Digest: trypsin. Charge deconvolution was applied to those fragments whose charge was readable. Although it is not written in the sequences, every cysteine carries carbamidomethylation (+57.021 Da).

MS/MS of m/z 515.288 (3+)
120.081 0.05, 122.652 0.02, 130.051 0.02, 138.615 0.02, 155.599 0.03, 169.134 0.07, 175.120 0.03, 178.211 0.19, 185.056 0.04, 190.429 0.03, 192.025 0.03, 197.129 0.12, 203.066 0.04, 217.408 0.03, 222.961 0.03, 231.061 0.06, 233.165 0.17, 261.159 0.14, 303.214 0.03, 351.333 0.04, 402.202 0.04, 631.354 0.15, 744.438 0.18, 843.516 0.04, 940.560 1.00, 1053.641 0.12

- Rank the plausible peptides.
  {"DDIFLPVLNVDRK": 0.99}

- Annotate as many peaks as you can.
  imm(F): 120.081
PV-CO internal: 169.134
PV internal: 197.129
a2+: 203.066
b2+: 231.061
IF-CO internal: 233.165
IF internal: 261.159
y2+: 303.214
y5+: 631.354
y6+: 744.438
y7+: 843.516
y8+: 940.560
y9+: 1053.641